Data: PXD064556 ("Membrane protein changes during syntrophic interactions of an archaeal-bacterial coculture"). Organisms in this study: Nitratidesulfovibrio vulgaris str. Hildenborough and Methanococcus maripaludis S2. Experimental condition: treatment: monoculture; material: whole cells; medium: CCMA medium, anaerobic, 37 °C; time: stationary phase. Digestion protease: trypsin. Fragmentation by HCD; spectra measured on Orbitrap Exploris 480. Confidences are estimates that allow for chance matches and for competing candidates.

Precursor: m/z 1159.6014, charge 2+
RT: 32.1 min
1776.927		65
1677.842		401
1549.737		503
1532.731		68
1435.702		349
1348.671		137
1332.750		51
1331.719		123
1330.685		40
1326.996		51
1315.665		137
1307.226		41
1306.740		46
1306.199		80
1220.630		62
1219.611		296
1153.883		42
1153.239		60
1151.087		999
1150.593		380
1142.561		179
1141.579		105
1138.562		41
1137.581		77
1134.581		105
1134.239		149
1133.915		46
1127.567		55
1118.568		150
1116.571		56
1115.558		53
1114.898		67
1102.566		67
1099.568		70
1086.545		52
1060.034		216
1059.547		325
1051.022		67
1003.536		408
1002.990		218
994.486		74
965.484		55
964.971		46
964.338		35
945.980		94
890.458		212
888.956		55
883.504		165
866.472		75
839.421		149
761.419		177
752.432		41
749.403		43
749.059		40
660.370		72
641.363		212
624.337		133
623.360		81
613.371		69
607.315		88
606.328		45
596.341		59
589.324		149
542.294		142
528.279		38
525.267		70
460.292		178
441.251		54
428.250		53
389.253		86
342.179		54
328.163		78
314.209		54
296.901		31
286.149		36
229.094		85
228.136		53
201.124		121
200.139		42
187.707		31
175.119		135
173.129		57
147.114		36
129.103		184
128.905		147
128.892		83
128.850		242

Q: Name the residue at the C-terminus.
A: It is arginine (R).

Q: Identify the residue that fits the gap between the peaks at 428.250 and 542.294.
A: Spacing 114.044 -> asparagine (N), residue mass 114.043.

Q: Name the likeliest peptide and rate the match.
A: SILNNVKNSETDIETAEATIR - 0.99

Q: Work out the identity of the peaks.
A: 175.119 = y1 +R, 389.253 = y3 +TI, 460.292 = y4 +A, 589.324 = y5 +E, 660.370 = y6 +A, 761.419 = y7 +T, 890.458 = y8 +E, 1003.536 = y9 +I, 1118.568 = y10 +D, 1219.611 = y11 +T, 1348.671 = y12 +E, 1435.702 = y13 +S, 1549.737 = y14 +N, 1677.842 = y15 +K, 839.421 = y15^2, 1776.927 = y16 +V, 888.956 = y16^2, 945.980 = y17^2 +N, 1002.990 = y18^2 +N, 1059.547 = y19^2 +L, 201.124 = b2 +SI, 314.209 = b3 +L, 428.250 = b4 +N, 542.294 = b5 +N, 641.363 = b6 +V, 883.504 = b8 +KN, 1099.568 = b10 +SE, 1315.665 = b12 +TD, 965.484 = b18^2, 1532.731 = y14-NH3, 994.486 = y18-NH3^2, 1051.022 = y19-NH3^2, 525.267 = b5-NH3, 623.360 = b6-H2O, 624.337 = b6-NH3, 752.432 = b7-NH3, 866.472 = b8-NH3, 173.129 = a2, 613.371 = a6, 1150.593 = precursor-H2O^2, 1151.087 = precursor-NH3^2, 200.139 = internal LN-CO, 228.136 = internal LN, 229.094 = internal NN, 328.163 = internal NNV, 342.179 = internal LNN, 441.251 = internal LNNV